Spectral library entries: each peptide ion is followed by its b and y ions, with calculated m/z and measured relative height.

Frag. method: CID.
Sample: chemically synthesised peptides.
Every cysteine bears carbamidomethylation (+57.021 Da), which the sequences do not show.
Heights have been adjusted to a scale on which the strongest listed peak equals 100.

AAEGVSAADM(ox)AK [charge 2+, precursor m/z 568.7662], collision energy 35
218.150 = 1 = y2
272.124 = 4 = b3
311.647 = 1 = y6++
329.146 = 5 = b4
365.185 = 4 = y3
428.214 = 36 = b5
480.212 = 17 = y4
497.729 = 23 = y10++
515.246 = 11 = b6
533.248 = 2 = y11++
551.249 = 26 = y5
586.283 = 7 = b7
622.286 = 23 = y6
657.320 = 8 = b8
709.319 = 100 = y7
772.347 = 3 = b9
808.387 = 8 = y8
865.408 = 19 = y9
919.383 = 2 = b10
990.420 = 6 = b11
994.451 = 4 = y10

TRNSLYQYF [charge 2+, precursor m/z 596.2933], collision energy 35
258.156 = 3 = b2
329.150 = 55 = y2
372.199 = 2 = b3
432.222 = 8 = b7++
457.208 = 17 = y3
459.231 = 3 = b4
513.754 = 100 = b8++
572.315 = 39 = b5
620.271 = 20 = y4
733.356 = 2 = y5
735.378 = 39 = b6
863.437 = 90 = b7
934.430 = 4 = y7
1026.500 = 23 = b8

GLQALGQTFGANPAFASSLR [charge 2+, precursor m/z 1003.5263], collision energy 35
288.203 = 1 = y2
299.171 = 1 = b3
370.208 = 6 = b4
375.235 = 6 = y3
462.267 = 17 = y4
483.293 = 13 = b5
533.304 = 35 = y5
540.314 = 6 = b6
668.373 = 9 = b7
669.844 = 5 = y13++
680.373 = 22 = y6
733.873 = 2 = y14++
751.410 = 14 = y7
762.384 = 1 = y15++
769.420 = 19 = b8
818.926 = 6 = y16++
848.462 = 100 = y8
854.444 = 15 = y17++
916.489 = 26 = b9
918.474 = 14 = y18++
962.505 = 66 = y9
973.510 = 15 = b10
975.016 = 4 = y19++
1033.542 = 22 = y10
1044.547 = 23 = b11
1090.564 = 70 = y11
1158.590 = 36 = b12
1237.632 = 43 = y12
1255.643 = 2 = b13
1326.680 = 8 = b14
1338.680 = 28 = y13
1466.739 = 10 = y14
1473.749 = 11 = b15
1523.760 = 32 = y15
1544.786 = 10 = b16
1631.818 = 5 = b17
1636.844 = 5 = y16
1707.881 = 2 = y17
1718.850 = 1 = b18
1831.934 = 5 = b19

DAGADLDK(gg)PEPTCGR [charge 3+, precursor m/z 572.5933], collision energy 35
187.071 = 10 = b2
244.093 = 15 = b3
295.639 = 35 = y5++
315.130 = 16 = b4
392.171 = 4 = y3
408.687 = 68 = y7++
430.157 = 13 = b5
450.707 = 10 = b8++
493.219 = 8 = y4
499.233 = 8 = b9++
529.756 = 17 = y8++
543.241 = 19 = b6
563.754 = 84 = b10++
587.269 = 18 = y9++
590.271 = 83 = y5
643.812 = 24 = y10++
658.268 = 13 = b7
662.804 = 2 = b12++
701.325 = 71 = y11++
719.314 = 9 = y6
736.844 = 16 = y12++
742.820 = 2 = b13++
765.354 = 100 = y13++
816.367 = 17 = y7
900.406 = 65 = b8
997.458 = 3 = b9
1058.505 = 1 = y8
1126.501 = 11 = b10

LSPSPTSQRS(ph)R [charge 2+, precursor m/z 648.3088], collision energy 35
201.123 = 1 = b2
385.208 = 3 = b4
407.682 = 12 = y6++
456.208 = 12 = y7++
482.261 = 3 = b5
498.218 = 3 = y3
499.724 = 80 = y8++
548.251 = 100 = y9++
561.253 = 5 = b10++
583.309 = 17 = b6
591.767 = 16 = y10++
626.277 = 22 = y4
670.341 = 2 = b7
713.309 = 6 = y5
814.357 = 2 = y6
911.409 = 13 = y7
954.500 = 1 = b9
998.442 = 2 = y8
1095.494 = 3 = y9
1121.499 = 2 = b10

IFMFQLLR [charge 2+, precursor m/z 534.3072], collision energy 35
175.119 = 4 = y1
261.160 = 34 = b2
288.203 = 9 = y2
392.200 = 10 = b3
401.287 = 8 = y3
404.231 = 8 = y6++
477.765 = 7 = y7++
529.346 = 8 = y4
667.327 = 4 = b5
676.414 = 34 = y5
780.411 = 7 = b6
807.455 = 100 = y6
893.495 = 8 = b7
954.523 = 9 = y7

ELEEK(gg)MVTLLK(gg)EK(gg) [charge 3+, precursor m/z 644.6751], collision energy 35
243.134 = 5 = b2
261.156 = 25 = y1
316.672 = 2 = y3++
372.177 = 37 = b3
373.214 = 15 = y4++
390.198 = 27 = y2
429.756 = 10 = y5++
480.280 = 13 = y6++
487.237 = 4 = b7++
501.219 = 2 = b4
529.814 = 9 = y7++
537.760 = 6 = b8++
594.302 = 16 = b9++
595.334 = 6 = y8++
632.336 = 100 = y3
650.844 = 4 = b10++
716.403 = 7 = y9++
743.357 = 3 = b5
745.420 = 62 = y4
771.913 = 26 = b11++
780.924 = 8 = y10++
836.435 = 19 = b12++
845.446 = 29 = y11++
858.504 = 16 = y5
874.398 = 4 = b6
901.988 = 4 = y12++
959.552 = 19 = y6
973.466 = 5 = b7
1058.620 = 4 = y7
1074.514 = 3 = b8
1187.598 = 4 = b9
1300.682 = 3 = b10

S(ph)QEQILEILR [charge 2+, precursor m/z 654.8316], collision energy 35
288.203 = 40 = y2
296.064 = 9 = b2
322.211 = 2 = y5++
378.753 = 4 = y6++
401.287 = 61 = y3
425.107 = 22 = b3
442.782 = 3 = y7++
507.303 = 12 = y8++
530.330 = 88 = y4
553.165 = 22 = b4
571.332 = 6 = y9++
643.414 = 100 = y5
666.249 = 22 = b5
756.498 = 47 = y6
779.333 = 14 = b6
884.556 = 61 = y7
908.376 = 13 = b7
1013.599 = 18 = y8
1021.460 = 12 = b8
1134.544 = 10 = b9

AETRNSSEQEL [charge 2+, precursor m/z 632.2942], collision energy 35
201.087 = 1 = b2
261.145 = 4 = y2
389.203 = 7 = y3
458.236 = 6 = b4
502.226 = 12 = b9++
518.246 = 2 = y4
532.254 = 6 = y9++
566.747 = 100 = b10++
572.279 = 3 = b5
596.776 = 2 = y10++
605.278 = 9 = y5
659.311 = 7 = b6
692.310 = 1 = y6
746.343 = 8 = b7
806.353 = 3 = y7
875.385 = 26 = b8
1003.444 = 25 = b9
1063.501 = 4 = y9
1132.487 = 2 = b10

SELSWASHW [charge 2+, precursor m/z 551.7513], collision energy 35
205.097 = 63 = y1
217.082 = 46 = b2
330.166 = 24 = b3
342.156 = 37 = y2
417.198 = 20 = b4
429.188 = 44 = y3
443.714 = 17 = y7++
449.706 = 9 = b8++
500.225 = 57 = y4
508.235 = 4 = y8++
603.277 = 11 = b5
674.314 = 11 = b6
686.305 = 41 = y5
761.346 = 6 = b7
773.337 = 70 = y6
886.421 = 67 = y7
898.405 = 100 = b8

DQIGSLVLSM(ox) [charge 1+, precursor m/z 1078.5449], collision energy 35
357.177 = 2 = b3
366.169 = 2 = y3
414.198 = 4 = b4
465.238 = 12 = y4
501.230 = 2 = b5
578.322 = 6 = y5
614.314 = 10 = b6
665.354 = 6 = y6
713.383 = 81 = b7
722.375 = 18 = y7
826.467 = 100 = b8
835.459 = 28 = y8
913.499 = 72 = b9
963.518 = 4 = y9